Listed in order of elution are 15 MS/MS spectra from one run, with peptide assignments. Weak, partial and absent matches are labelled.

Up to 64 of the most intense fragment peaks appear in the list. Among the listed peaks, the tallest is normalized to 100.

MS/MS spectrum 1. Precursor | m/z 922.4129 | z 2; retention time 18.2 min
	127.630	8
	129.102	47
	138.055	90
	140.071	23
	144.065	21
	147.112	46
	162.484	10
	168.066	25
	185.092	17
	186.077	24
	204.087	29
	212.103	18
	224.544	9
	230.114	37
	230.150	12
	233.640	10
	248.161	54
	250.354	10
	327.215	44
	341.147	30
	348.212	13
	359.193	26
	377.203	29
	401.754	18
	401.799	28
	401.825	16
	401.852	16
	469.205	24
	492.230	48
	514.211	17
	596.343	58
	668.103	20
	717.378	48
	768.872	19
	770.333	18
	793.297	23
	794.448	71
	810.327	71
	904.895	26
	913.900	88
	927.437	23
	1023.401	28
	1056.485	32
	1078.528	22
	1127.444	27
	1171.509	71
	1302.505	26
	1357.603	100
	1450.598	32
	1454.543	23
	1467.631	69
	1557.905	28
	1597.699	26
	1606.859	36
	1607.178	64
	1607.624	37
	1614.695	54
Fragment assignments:
- y1, 147.112
- y2, 248.161
- y3, 377.203
- y4, 492.230
- y6, 717.378
- y9, 1056.485
- y10, 1171.509
- y12, 1357.603
- y14, 1614.695
- b2, 230.114
- b10, 1127.444
- b13, 1467.631
- y1-18, 129.102
- y2-18, 230.150
- y3-18, 359.193
- y14-17, 1597.699
- b2-18, 212.103
- b3-18, 341.147
- b4-18, 469.205
- b7-18, 770.333
- b9-17, 1023.401
- b13-17, 1450.598
- precursor-17^2+, 913.900
- internal-SP, 185.092
Candidates, best first:
* QTEQSVDETSPKDETK with a sodium ion in place of a proton (+21.982 Da); the site is not settled: fairly confident, 90%

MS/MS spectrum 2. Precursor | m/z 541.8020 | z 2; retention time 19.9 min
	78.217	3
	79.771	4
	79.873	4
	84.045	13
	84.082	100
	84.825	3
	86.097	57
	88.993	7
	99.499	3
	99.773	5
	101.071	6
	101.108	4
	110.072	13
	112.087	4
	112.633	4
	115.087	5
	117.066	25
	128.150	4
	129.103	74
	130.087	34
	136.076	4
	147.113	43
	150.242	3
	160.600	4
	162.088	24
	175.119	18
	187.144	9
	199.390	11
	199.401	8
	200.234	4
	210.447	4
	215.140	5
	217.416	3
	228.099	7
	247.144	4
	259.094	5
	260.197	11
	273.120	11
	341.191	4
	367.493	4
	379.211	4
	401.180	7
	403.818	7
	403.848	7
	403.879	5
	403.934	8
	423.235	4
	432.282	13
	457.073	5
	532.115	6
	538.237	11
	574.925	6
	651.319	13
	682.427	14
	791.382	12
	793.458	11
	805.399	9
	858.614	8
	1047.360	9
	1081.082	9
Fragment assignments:
- y1, 147.113
- y2, 260.197
- y4, 432.282
- y6, 682.427
- b2, 273.120
- b3, 401.180
- b4, 538.237
- b5, 651.319
- y1-18, 129.103
- y1-17, 130.087
- y7-17, 793.458
- b7-18, 805.399
- a1, 117.066
- internal-QHI, 379.211
- internal-HIAT, 423.235
- imm. Q-17, 84.045
- imm. K-17, 84.082
- imm. L/I, 86.097
- imm. Q, 101.071
- imm. K, 101.108
- imm. H, 110.072
Candidates, best first:
* (cam)-SQQHIATIK: leaning, 75%

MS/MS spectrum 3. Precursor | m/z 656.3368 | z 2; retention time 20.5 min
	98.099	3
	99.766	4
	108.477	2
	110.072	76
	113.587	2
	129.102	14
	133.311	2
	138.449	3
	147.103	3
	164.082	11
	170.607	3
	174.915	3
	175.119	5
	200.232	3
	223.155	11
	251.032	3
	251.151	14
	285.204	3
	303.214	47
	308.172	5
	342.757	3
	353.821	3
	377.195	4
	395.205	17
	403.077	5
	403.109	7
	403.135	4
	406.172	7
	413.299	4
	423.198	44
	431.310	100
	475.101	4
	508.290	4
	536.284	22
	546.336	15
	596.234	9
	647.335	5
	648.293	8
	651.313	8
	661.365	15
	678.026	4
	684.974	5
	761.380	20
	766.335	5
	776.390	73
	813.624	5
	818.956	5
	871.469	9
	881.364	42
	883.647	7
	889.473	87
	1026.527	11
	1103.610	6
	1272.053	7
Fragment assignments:
- y2, 303.214
- y3, 431.310
- y4, 546.336
- y5, 661.365
- y6, 776.390
- y7, 889.473
- y8, 1026.527
- b4, 423.198
- b5, 536.284
- b6, 651.313
- b7, 766.335
- b8, 881.364
- y1-18, 129.102
- y2-18, 285.204
- y3-18, 413.299
- y7-18, 871.469
- b4-17, 406.172
- a4, 395.205
- a5, 508.290
- precursor-18^2+, 647.335
- internal-LH-28, 223.155
- internal-LH, 251.151
- internal-GLH, 308.172
- imm. H, 110.072
Candidates, best first:
* N(deam)GLHLDDDKRK: fairly confident, 95%

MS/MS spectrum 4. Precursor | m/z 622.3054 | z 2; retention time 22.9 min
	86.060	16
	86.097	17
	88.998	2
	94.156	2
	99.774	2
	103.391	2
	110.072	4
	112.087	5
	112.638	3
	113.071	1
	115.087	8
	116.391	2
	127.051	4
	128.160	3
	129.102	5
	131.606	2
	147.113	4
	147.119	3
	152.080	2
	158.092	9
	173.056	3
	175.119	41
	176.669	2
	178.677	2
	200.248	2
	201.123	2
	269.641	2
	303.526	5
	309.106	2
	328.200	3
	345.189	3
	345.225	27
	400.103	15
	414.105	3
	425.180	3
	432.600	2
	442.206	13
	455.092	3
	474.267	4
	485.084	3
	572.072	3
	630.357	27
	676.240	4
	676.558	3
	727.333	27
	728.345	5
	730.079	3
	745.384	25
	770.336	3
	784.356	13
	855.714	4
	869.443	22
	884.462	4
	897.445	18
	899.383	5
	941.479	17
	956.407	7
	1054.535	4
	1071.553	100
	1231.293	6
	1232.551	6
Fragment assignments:
- y1, 175.119
- y3, 345.225
- y4, 474.267
- y6, 630.357
- y7, 745.384
- y10, 1071.553
- b2, 173.056
- b8, 770.336
- b9, 899.383
- b10, 956.407
- y1-17, 158.092
- y3-17, 328.200
- y8-17, 884.462
- y9-17, 941.479
- y10-17, 1054.535
- internal-DP(ox)GR, 442.206
- imm. L/I, 86.097
- imm. R-17, 112.087
Candidates, best first:
* GDP(ox)GRDGVEGIR: leaning, 75%

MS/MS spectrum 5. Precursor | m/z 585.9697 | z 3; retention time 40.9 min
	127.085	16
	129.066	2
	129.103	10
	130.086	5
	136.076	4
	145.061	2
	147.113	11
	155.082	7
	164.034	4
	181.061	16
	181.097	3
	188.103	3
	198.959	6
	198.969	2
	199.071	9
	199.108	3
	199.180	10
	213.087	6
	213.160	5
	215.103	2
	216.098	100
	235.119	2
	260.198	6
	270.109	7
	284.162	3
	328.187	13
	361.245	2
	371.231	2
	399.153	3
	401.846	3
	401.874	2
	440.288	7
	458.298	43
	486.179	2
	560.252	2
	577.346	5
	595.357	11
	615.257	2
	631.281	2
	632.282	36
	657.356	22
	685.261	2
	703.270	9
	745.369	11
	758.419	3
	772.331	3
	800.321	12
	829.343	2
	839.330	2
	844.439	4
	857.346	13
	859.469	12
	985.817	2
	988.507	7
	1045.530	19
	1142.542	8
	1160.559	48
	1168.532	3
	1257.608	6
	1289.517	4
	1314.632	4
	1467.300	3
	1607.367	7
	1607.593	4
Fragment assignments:
- y1, 147.113
- y2, 260.198
- y3, 361.245
- y4, 458.298
- y5, 595.357
- y6, 758.419
- y7, 859.469
- y8, 988.507
- y9, 1045.530
- y10, 1160.559
- y11, 1257.608
- y12, 1314.632
- b2, 216.098
- y1-18, 129.103
- y1-17, 130.086
- y4-18, 440.288
- y5-18, 577.346
- y10-18, 1142.542
- b2-17, 199.071
- a2, 188.103
- internal-GP-28, 127.085
- internal-GP, 155.082
- internal-PT-18, 181.097
- internal-PT, 199.108
- internal-PN(deam), 213.087
- internal-HP, 235.119
- internal-GPN(deam), 270.109
- internal-PN(deam)GE, 399.153
- imm. Y, 136.076
Candidates, best first:
* SQIIGPN(deam)GETYHPTLK: confident, 98%

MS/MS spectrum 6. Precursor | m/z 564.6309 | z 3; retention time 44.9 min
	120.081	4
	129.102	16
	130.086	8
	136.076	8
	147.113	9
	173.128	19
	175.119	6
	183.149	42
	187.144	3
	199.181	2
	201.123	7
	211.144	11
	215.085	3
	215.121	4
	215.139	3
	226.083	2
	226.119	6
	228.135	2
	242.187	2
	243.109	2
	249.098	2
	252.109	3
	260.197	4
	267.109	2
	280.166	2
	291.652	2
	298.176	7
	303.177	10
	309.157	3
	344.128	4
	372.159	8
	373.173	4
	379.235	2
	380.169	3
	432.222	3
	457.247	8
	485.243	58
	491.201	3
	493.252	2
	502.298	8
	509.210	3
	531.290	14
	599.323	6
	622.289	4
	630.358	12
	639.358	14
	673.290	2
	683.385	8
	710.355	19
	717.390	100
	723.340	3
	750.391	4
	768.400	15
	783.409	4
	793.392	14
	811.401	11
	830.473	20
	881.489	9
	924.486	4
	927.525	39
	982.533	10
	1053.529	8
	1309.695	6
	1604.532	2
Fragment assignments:
- y1, 147.113
- y2, 260.197
- y4, 502.298
- y5, 639.358
- y6, 768.400
- y7, 881.489
- y8, 982.533
- b3, 372.159
- b4, 485.243
- b6, 710.355
- b7, 811.401
- b8, 924.486
- b9, 1053.529
- y1-18, 129.102
- y1-17, 130.086
- y2-18, 242.187
- y6-18, 750.391
- b7-18, 793.392
- a4, 457.247
- a7, 783.409
- internal-HNQ, 380.169
- internal-HNQL, 493.252
- internal-EHNQ, 509.210
Candidates, best first:
* M(ox)IE(-h2o)LPQTIEHNQLK: fairly confident, 85%

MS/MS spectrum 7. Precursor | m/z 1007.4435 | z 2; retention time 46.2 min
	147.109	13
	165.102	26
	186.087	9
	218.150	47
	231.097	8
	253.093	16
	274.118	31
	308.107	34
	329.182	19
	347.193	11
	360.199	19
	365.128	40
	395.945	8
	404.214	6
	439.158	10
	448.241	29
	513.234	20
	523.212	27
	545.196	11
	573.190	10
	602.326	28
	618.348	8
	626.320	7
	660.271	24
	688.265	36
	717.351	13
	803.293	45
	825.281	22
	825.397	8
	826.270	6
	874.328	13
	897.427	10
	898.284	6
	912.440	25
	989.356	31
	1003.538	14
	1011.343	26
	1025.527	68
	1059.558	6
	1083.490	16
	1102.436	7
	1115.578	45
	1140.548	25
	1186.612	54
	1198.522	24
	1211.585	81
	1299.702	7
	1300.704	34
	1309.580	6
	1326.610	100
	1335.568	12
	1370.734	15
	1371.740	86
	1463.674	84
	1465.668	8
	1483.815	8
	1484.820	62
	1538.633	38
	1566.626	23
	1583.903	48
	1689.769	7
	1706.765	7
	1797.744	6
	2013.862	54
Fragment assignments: nothing assigned
Candidates, best first: no reliable match

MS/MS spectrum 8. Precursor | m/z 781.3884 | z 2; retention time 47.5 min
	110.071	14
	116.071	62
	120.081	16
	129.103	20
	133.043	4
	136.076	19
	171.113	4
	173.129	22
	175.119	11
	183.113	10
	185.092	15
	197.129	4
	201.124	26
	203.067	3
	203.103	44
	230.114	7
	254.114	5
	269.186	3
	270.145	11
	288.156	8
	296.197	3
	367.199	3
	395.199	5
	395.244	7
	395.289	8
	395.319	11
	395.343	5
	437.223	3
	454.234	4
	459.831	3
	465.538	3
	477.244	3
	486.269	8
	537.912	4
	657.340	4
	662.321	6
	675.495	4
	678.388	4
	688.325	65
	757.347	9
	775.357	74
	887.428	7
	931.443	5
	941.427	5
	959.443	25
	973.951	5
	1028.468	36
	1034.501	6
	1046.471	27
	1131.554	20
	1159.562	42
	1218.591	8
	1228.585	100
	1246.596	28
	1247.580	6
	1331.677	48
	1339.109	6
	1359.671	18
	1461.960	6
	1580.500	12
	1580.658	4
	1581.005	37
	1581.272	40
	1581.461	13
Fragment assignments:
- y1, 116.071
- y2, 203.103
- b4, 486.269
- b6, 688.325
- b7, 775.357
- b9, 959.443
- b10, 1046.471
- b11, 1159.562
- b12, 1246.596
- b13, 1359.671
- y2-18, 185.092
- b7-18, 757.347
- b9-18, 941.427
- b10-18, 1028.468
- b12-18, 1228.585
- a9, 931.443
- a12, 1218.591
- a13, 1331.677
- internal-LS-28, 173.129
- internal-LS-18, 183.113
- internal-LS, 201.124
- internal-SD, 203.067
- internal-SSL-18, 270.145
- internal-SSL, 288.156
Candidates, best first:
* RSELSDSPSSLSLSP: confident, 99%

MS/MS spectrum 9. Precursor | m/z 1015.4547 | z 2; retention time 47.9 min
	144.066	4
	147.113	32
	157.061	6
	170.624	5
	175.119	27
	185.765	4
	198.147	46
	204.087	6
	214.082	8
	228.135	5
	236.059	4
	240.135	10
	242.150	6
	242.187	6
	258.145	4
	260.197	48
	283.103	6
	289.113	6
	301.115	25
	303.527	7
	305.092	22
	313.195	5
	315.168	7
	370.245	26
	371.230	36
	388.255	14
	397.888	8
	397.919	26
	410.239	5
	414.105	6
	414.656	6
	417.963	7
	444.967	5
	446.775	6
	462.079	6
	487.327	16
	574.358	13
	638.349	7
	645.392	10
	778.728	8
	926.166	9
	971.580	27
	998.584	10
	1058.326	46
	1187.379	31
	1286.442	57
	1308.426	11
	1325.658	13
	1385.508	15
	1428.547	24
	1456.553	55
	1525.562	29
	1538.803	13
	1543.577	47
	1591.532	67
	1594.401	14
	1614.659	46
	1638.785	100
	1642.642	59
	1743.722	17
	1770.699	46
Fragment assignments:
- y1, 147.113
- y2, 260.197
- y3, 388.255
- y4, 487.327
- y5, 574.358
- y6, 645.392
- y12, 1325.658
- y15, 1638.785
- b3, 305.092
- b10, 1058.326
- b11, 1187.379
- b12, 1286.442
- b13, 1385.508
- b14, 1456.553
- b15, 1543.577
- b16, 1642.642
- b17, 1770.699
- y2-18, 242.187
- y3-18, 370.245
- y3-17, 371.230
- b15-18, 1525.562
- a14, 1428.547
- a16, 1614.659
- internal-VQ, 228.135
- internal-VAS-18, 240.135
- internal-QL, 242.150
- internal-VAS, 258.145
- internal-SVQ, 315.168
Candidates, best first:
* SGC(cam)SPSESEDEVVASVQLK plus a sodium ion in place of a proton (+21.982 Da), site not determined: fairly confident, 90%

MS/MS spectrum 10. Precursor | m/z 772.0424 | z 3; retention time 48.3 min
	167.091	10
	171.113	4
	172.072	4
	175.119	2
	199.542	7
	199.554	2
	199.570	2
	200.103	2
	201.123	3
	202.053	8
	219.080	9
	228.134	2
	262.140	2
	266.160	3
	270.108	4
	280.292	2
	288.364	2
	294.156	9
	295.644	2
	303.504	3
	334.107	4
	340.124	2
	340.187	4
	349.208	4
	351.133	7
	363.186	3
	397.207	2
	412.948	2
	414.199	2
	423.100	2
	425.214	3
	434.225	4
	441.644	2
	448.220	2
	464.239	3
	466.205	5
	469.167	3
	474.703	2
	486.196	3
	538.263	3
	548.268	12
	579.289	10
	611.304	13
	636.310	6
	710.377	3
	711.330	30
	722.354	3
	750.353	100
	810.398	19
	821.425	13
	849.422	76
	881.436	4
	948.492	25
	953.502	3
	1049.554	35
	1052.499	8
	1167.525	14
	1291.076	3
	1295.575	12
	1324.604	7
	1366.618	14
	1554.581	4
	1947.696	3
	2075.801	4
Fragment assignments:
- y2, 262.140
- y3, 363.186
- y4, 434.225
- y5, 548.268
- y6, 711.330
- y7, 810.398
- y8, 881.436
- y10, 1052.499
- y11, 1167.525
- y13, 1295.575
- y14, 1366.618
- b2, 294.156
- b4, 466.205
- b5, 579.289
- b6, 636.310
- b7, 750.353
- b8, 849.422
- b8^2+, 425.214
- b9, 948.492
- a1, 167.091
- a2, 266.160
- a7, 722.354
- a8, 821.425
- internal-LG, 171.113
- internal-GN, 172.072
- internal-AGA, 200.103
- internal-VAG, 228.134
- internal-NAVY, 448.220
Candidates, best first:
* (cam)-HVGDLGNVVAGADGNAVYNATDK: leaning, 65%
* H(cam)VGDLGNVVAGADGNAVYNATDK: doubtful, 10%

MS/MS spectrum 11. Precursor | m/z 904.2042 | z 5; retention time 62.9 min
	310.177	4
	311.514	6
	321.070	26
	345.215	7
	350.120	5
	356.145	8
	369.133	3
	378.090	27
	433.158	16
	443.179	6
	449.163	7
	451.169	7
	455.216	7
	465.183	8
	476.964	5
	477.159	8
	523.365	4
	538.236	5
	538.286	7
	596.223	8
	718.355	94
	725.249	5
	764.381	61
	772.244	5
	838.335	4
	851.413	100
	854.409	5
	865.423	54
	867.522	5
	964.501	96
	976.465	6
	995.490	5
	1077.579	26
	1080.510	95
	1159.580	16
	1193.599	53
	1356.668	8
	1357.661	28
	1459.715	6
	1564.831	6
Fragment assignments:
- y2, 310.177
- y4, 538.286
- y6, 764.381
- y7, 851.413
- y8, 964.501
- y9, 1077.579
- b2, 321.070
- b3, 378.090
- b4, 477.159
- a4, 449.163
- internal-PEE, 356.145
- internal-SPEE, 443.179
- internal-PEEV, 455.216
Candidates, best first:
* C(cam)C(cam)GVNGYEDYRESIPIAC(cam)C(cam)DHHVSTC(cam)LNALLSPEEVYK via the M+1 peak: tentative, 50%
* C(cam)C(cam)GVN(deam)GYEDYRESIPIAC(cam)C(cam)DHHVSTC(cam)LNALLSPEEVYK: doubtful, 10%

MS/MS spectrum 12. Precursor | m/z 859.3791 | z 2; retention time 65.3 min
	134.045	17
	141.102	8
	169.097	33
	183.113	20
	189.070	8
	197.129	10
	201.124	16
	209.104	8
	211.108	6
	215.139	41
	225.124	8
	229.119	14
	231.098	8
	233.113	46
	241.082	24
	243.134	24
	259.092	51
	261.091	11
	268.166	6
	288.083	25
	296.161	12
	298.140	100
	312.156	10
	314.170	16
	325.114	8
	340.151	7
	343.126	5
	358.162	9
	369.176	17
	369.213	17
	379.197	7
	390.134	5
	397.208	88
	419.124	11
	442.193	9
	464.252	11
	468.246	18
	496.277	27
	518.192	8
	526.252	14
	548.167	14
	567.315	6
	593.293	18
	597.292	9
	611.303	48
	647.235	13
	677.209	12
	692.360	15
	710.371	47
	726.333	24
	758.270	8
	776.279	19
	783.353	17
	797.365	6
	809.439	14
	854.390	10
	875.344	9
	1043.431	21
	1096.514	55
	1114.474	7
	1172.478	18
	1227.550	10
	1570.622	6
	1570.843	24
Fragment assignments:
- y1, 134.045
- y2, 233.113
- b2, 243.134
- b3, 314.170
- b6, 611.303
- b7, 710.371
- b8, 809.439
- b11, 1096.514
- b12, 1227.550
- y7-18, 776.279
- b2-18, 225.124
- b3-18, 296.161
- b5-18, 464.252
- b6-18, 593.293
- b7-18, 692.360
- a2, 215.139
- internal-VAP, 268.166
- internal-DDG, 288.083
- internal-PAE, 298.140
- internal-EEV-18, 340.151
- internal-EEV, 358.162
- internal-APAE, 369.176
- internal-MEE, 390.134
- internal-PAEV, 397.208
- internal-DDGM, 419.124
- internal-PAEVV, 496.277
Candidates, best first:
* E(me)VAPAEVVDDGMEEVD: leaning, 75%
* EVAPAE(me)VVDDGMEEVD: doubtful, 15%

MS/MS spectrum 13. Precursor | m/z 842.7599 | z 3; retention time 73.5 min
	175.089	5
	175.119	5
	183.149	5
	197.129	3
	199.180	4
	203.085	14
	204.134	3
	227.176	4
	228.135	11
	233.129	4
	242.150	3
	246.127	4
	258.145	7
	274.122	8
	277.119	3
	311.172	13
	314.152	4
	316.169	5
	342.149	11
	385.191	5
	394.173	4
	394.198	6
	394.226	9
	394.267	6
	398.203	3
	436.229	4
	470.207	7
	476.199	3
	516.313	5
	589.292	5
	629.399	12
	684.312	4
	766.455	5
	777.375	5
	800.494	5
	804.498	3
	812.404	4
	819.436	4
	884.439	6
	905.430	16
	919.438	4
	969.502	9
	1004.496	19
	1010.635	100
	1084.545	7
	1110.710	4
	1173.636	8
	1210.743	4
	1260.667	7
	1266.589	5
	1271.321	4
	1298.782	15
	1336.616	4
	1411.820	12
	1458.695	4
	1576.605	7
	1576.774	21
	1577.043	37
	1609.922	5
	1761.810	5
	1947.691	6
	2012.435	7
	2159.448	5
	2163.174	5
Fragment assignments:
- y4, 516.313
- y5, 629.399
- y6, 766.455
- y9, 1173.636
- y10, 1260.667
- y18^2+, 1084.545
- b4, 470.207
- b7, 777.375
- b8, 905.430
- b9, 1004.496
- b11, 1266.589
- y2-17, 258.145
Candidates, best first:
* C(cam)VVQ(-nh3)IGHQVFDSPYFHIQLQK: leaning, 65%
* C(cam)VVQIGHQ(-nh3)VFDSPYFHIQLQK: doubtful, 5%

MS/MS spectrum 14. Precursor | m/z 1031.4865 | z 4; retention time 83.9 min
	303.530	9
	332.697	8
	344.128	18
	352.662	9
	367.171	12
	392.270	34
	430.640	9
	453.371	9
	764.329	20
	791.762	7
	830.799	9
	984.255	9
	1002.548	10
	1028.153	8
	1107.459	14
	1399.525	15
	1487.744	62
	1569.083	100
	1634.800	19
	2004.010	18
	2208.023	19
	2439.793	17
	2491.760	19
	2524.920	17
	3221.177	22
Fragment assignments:
- y9, 1002.548
- y13, 1487.744
- y14, 1634.800
- y18, 2004.010
- b3, 367.171
- b7, 764.329
- b10, 1107.459
- internal-PMD, 344.128
Candidates, best first:
* HQTPGENPMDYFNSLQQMAVQAFPC(cam)LDATGRDELIK via the M+1 peak: tentative, 55%

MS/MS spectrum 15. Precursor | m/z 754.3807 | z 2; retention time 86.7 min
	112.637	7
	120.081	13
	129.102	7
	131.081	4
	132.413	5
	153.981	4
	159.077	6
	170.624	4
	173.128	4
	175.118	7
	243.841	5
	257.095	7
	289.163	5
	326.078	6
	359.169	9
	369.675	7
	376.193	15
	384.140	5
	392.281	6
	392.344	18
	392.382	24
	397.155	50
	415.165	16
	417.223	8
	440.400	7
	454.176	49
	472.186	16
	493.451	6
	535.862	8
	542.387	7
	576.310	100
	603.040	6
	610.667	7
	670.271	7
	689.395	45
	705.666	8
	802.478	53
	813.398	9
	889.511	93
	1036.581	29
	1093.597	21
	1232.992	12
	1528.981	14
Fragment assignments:
- y1, 175.118
- y3, 289.163
- y4, 376.193
- y6, 576.310
- y7, 689.395
- y8, 802.478
- y9, 889.511
- y10, 1036.581
- y11, 1093.597
- b2, 257.095
- b4, 415.165
- b5, 472.186
- y4-17, 359.169
- b4-18, 397.155
- b5-18, 454.176
- internal-GT-28, 131.081
- internal-GT, 159.077
- imm. F, 120.081
Candidates, best first:
* C(pyrocam)LGTGFSLISLSGGR: leaning, 75%

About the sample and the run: Sample species: Schistosoma mansoni. Sample details: material: esophageal fragment; time: adult, 45 days after mouse infection. Enzymatic digestion was performed using trypsin.